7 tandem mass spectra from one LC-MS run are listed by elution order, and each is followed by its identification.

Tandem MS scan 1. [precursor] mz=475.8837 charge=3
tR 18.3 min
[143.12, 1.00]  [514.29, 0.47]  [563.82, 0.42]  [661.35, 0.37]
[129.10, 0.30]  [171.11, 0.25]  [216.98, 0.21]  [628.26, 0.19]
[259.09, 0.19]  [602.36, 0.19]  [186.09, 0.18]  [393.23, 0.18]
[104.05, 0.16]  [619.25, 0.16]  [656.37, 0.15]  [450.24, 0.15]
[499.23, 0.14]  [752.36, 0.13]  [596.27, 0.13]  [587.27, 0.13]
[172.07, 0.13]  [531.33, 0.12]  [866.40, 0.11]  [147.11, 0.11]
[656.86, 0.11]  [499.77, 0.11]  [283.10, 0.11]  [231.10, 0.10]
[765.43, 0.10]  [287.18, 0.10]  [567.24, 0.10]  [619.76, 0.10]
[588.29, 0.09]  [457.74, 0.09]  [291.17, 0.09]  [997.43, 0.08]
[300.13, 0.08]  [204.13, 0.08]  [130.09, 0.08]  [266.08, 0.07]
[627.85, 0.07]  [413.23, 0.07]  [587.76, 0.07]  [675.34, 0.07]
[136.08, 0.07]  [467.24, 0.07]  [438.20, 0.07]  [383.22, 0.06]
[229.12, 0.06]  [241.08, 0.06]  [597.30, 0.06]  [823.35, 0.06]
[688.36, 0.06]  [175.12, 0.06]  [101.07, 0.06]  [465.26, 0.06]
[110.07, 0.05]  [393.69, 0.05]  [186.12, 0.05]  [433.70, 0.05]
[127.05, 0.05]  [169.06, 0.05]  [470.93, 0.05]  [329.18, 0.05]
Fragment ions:
- 147.11: y(1)
- 204.13: y(2)
- 291.17: y(3)
- 438.20: y(4)
- 567.24: y(5)
- 752.36: y(7)
- 866.40: y(8)
- 433.70: y(8)++
- 997.43: y(9)
- 499.23: y(9)++
- 628.26: y(11)++
- 171.11: b(2)
- 129.10: y(1)-H2O
- 130.09: y(1)-NH3
- 186.12: y(2)-H2O
- 688.36: y(7)-CH4SO
- 596.27: y(11)-CH4SO++
- 619.76: y(11)-NH3++
- 143.12: a(2)
- 104.05: Imm-M
Proposed sequence: AVEEMNGKEM(ox)SGK, probability 0.99
PTMs: oxidation on M10 | Molecular formula: C56H96N16O23S2 | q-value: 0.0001 | Species: Mus musculus | Residues whose order the peaks leave open: A1-V2, G7-K8

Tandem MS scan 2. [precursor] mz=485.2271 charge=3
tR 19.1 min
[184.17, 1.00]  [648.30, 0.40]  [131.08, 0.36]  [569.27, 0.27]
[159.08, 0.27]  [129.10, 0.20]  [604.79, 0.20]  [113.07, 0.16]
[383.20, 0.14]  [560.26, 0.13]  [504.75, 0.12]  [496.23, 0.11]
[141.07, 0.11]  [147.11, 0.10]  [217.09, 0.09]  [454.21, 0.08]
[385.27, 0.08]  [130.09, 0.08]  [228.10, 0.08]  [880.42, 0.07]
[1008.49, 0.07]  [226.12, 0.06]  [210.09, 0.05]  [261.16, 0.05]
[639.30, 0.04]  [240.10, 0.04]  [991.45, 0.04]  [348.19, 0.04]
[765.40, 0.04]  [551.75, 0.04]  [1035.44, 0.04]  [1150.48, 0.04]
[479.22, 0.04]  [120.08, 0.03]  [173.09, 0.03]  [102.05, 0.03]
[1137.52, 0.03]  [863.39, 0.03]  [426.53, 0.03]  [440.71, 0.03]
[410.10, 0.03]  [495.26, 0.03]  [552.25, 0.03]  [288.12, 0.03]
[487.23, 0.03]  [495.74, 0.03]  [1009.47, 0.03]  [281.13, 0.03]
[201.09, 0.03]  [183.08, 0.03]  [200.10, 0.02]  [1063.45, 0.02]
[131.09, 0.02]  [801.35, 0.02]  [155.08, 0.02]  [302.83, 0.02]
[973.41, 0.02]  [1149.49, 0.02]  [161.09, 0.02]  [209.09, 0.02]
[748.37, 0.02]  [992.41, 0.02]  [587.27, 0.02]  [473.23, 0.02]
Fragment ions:
- 147.11: y(1)
- 261.16: y(2)
- 131.08: y(2)++
- 348.19: y(3)
- 495.26: y(4)
- 765.40: y(6)
- 383.20: y(6)++
- 880.42: y(7)
- 440.71: y(7)++
- 1008.49: y(8)
- 504.75: y(8)++
- 1137.52: y(9)
- 569.27: y(9)++
- 604.79: y(10)++
- 648.30: y(11)++
- 159.08: b(2)
- 129.10: y(1)-H2O
- 130.09: y(1)-NH3
- 748.37: y(6)-NH3
- 991.45: y(8)-NH3
- 495.74: y(8)-H2O++
- 496.23: y(8)-NH3++
- 560.26: y(9)-H2O++
- 639.30: y(11)-H2O++
- 141.07: b(2)-H2O
- 228.10: b(3)-H2O
- 479.22: precursor-H2O+++
- 173.09: int AE-CO
- 183.08: int AE-H2O
- 201.09: int AE
- 288.12: int SAE
- 102.05: Imm-E
- 120.08: Imm-F
Proposed sequence: GTSAEQDNRFSNK, probability 0.99
PTMs: none | Molecular formula: C58H92N20O24 | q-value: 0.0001 | Species: Mus musculus | Residues whose order the peaks leave open: G1-T2, N8-R9

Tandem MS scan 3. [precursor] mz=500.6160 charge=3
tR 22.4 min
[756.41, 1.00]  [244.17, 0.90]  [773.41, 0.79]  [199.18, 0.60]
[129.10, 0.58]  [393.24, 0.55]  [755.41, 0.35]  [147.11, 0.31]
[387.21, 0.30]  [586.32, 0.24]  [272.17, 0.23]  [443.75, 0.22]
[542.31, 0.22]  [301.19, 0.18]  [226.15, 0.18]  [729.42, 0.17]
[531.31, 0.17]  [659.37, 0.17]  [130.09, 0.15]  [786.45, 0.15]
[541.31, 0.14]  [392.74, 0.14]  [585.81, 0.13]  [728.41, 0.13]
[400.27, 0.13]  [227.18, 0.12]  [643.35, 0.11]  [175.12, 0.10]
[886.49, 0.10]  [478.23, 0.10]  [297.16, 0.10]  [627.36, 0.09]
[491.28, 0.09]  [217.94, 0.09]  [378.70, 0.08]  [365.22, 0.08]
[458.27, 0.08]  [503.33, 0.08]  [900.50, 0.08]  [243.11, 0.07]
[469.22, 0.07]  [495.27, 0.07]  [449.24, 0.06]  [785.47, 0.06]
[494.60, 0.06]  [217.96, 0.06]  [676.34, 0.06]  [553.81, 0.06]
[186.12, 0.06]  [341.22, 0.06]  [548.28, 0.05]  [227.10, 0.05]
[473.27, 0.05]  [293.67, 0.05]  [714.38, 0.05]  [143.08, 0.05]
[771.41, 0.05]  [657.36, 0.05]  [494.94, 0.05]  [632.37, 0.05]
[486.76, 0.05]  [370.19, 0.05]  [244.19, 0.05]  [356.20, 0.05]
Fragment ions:
- 147.11: y(1)
- 503.33: y(4)
- 632.37: y(5)
- 729.42: y(6)
- 365.22: y(6)++
- 786.45: y(7)
- 458.27: b(4)
- 586.32: b(5)
- 293.67: b(5)++
- 714.38: b(6)
- 771.41: b(7)
- 129.10: y(1)-H2O
- 130.09: y(1)-NH3
- 449.24: y(8)-NH3++
- 494.94: precursor-NH3+++
- 495.27: precursor-NH3+++ isotope
Proposed sequence: TRSLQQGPESLRK, probability 0.90
PTMs: none | Molecular formula: C62H110N22O21 | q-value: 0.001 | Species: Mus musculus | Residues whose order the peaks leave open: T1-L4, S10-R12

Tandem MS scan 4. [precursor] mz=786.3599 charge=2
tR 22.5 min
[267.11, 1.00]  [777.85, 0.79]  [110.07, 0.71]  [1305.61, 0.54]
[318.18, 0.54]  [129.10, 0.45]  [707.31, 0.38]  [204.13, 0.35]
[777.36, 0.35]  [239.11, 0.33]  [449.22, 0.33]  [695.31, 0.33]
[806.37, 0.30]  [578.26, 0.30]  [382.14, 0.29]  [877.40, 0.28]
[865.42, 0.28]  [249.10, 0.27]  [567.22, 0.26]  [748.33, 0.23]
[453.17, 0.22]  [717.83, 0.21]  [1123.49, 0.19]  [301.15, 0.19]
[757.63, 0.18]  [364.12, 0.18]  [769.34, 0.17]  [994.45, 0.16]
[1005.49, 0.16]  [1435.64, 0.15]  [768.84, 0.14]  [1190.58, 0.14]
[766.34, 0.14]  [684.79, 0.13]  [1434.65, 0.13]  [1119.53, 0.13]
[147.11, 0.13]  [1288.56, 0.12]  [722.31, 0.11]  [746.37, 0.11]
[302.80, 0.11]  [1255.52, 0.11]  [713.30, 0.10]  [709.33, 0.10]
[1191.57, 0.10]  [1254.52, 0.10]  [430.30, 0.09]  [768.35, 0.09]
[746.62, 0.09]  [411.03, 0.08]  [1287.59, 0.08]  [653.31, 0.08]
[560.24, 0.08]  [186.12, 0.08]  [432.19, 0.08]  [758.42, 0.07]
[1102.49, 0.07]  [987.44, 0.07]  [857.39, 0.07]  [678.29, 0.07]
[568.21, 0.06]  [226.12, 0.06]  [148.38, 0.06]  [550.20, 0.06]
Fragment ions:
- 147.11: y(1)
- 204.13: y(2)
- 318.18: y(3)
- 449.22: y(4)
- 578.26: y(5)
- 707.31: y(6)
- 806.37: y(7)
- 877.40: y(8)
- 1005.49: y(9)
- 1119.53: y(10)
- 1190.58: y(11)
- 1305.61: y(12)
- 653.31: y(12)++
- 1434.65: y(13)
- 717.83: y(13)++
- 267.11: b(2)
- 382.14: b(3)
- 453.17: b(4)
- 567.22: b(5)
- 695.31: b(6)
- 766.34: b(7)
- 865.42: b(8)
- 994.45: b(9)
- 1123.49: b(10)
- 1254.52: b(11)
- 684.79: b(12)++
- 713.30: b(13)++
- 129.10: y(1)-H2O
- 186.12: y(2)-H2O
- 301.15: y(3)-NH3
- 432.19: y(4)-NH3
- 560.24: y(5)-H2O
- 1287.59: y(12)-H2O
- 1288.56: y(12)-NH3
- 709.33: y(13)-NH3++
- 249.10: b(2)-H2O
- 364.12: b(3)-H2O
- 550.20: b(5)-NH3
- 678.29: b(6)-NH3
- 748.33: b(7)-H2O
- 239.11: a(2)
- 777.36: precursor-H2O++
- 777.85: precursor-NH3++
- 110.07: Imm-H
- 1255.52: b(11) isotope
- 1435.64: y(13) isotope
Proposed sequence: HEDANKAVEEMNGK, probability 0.99
PTMs: none | Molecular formula: C63H102N20O25S | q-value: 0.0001 | Species: Mus musculus | Residues whose order the peaks leave open: none

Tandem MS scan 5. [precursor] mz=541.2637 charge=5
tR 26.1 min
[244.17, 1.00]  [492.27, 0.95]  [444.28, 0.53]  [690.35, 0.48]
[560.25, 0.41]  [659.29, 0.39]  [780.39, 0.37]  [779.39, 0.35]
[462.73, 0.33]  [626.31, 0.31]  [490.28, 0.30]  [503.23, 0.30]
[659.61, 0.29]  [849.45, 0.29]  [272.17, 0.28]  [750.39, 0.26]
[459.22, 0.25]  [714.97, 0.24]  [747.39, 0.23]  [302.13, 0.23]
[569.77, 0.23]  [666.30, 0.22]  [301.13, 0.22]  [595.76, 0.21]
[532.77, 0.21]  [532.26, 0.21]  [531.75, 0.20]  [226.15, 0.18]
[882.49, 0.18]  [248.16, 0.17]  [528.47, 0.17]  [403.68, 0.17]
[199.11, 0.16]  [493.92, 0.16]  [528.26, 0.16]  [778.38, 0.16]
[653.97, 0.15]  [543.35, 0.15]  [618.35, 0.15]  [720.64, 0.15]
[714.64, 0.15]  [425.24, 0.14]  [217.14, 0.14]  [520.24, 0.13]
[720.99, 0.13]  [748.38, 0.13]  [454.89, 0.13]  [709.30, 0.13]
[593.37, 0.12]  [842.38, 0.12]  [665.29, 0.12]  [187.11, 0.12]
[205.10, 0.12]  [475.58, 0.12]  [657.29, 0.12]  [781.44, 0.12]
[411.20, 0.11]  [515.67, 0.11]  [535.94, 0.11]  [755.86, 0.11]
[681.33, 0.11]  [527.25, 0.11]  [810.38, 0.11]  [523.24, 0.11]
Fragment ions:
- 244.17: y(2)
- 444.28: y(4)
- 543.35: y(5)
- 810.38: y(22)+++
- 187.11: b(2)
- 411.20: b(4)
- 403.68: b(8)++
- 503.23: b(10)++
- 560.25: b(11)++
- 595.76: b(12)++
- 659.29: b(18)+++
- 720.64: b(20)+++
- 226.15: y(2)-H2O
- 748.38: y(13)-NH3++
Proposed sequence: SVSHGSNHAQNAEEQRNEPSVSIPK, probability 0.90
PTMs: none | Molecular formula: C110H176N38O42 | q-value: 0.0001 | Species: Mus musculus | Residues whose order the peaks leave open: S1-V2, G5-H8, A9-Q10, E13-E18, P19-S20, S22-I23, P24-K25

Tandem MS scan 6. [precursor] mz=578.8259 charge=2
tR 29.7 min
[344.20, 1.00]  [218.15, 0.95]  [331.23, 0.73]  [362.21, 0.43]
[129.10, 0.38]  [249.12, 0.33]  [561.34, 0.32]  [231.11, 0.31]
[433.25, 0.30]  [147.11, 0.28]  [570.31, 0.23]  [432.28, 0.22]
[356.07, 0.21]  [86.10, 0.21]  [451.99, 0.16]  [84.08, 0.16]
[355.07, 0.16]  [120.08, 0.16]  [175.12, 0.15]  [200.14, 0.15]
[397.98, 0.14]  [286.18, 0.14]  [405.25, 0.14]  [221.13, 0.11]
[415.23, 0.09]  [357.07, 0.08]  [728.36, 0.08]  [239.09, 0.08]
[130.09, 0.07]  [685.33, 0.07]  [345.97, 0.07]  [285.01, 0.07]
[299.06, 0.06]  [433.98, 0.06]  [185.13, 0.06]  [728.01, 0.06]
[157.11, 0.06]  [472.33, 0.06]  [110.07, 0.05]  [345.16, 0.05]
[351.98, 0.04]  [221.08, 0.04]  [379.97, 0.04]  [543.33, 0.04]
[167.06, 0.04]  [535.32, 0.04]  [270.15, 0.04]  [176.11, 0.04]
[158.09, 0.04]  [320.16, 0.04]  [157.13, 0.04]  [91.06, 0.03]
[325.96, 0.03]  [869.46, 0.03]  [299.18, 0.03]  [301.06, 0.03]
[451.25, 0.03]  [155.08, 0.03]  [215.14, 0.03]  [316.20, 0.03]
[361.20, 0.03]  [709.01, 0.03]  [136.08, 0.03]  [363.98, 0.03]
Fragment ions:
- 175.12: y(1)
- 472.33: y(4)
- 685.33: b(6)
- 869.46: b(8)
- 157.11: y(1)-H2O
- 158.09: y(1)-NH3
- 570.31: precursor-NH3++
- 86.10: Imm-L/I
Proposed sequence: RQAEAELALR, probability 0.90
PTMs: none | Molecular formula: C48H85N17O16 | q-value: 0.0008 | Species: Mus musculus | Residues whose order the peaks leave open: R1-E6, L7-A8

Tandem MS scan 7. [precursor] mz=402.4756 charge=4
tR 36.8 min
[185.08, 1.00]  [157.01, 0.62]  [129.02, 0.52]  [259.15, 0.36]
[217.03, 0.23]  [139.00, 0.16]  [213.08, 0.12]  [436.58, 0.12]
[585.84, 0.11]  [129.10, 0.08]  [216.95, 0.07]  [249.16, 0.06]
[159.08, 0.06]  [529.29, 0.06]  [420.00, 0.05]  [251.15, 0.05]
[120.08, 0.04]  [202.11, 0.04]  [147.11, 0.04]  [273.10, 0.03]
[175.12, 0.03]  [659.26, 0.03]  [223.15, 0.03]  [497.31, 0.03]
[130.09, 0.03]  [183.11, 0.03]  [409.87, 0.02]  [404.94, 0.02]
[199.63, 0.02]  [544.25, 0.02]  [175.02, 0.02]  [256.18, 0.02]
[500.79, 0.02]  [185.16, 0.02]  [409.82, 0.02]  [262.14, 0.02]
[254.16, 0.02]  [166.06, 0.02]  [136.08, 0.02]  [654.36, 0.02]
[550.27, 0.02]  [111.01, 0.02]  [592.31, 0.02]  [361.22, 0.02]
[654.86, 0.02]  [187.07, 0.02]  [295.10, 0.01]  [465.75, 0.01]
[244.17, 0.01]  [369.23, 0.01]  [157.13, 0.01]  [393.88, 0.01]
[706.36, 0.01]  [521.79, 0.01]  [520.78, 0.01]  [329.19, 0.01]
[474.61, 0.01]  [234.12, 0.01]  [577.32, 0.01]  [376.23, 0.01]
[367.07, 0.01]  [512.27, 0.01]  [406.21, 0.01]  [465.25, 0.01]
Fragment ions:
- 147.11: y(1)
- 244.17: y(2)
- 497.31: y(4)
- 249.16: y(4)++
- 500.79: y(8)++
- 529.29: y(9)++
- 585.84: y(10)++
- 654.36: y(11)++
- 436.58: y(11)+++
- 187.07: b(2)
- 129.10: y(1)-H2O
- 130.09: y(1)-NH3
- 520.78: y(9)-NH3++
- 577.32: y(10)-NH3++
- 159.08: a(2)
- 120.08: Imm-F
Proposed sequence: DALHLGFAREPRPK, probability 0.90
PTMs: none | Molecular formula: C72H115N23O19 | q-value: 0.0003 | Species: Mus musculus | Residues whose order the peaks leave open: D1-A2, F7-E10, P11-R12

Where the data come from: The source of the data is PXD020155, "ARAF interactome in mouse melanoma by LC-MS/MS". Species: Mus musculus. The sample: strain: NRAS-mutated mouse melanoma cells; material: cultured melanoma cells; medium: HAM F-12 with 10% fetal bovine serum; extract: anti-ARAF immunoprecipitation, on-bead tryptic digest. Enzyme used for proteolysis: trypsin. Spectra were recorded on Q Exactive HF-X using HCD fragmentation.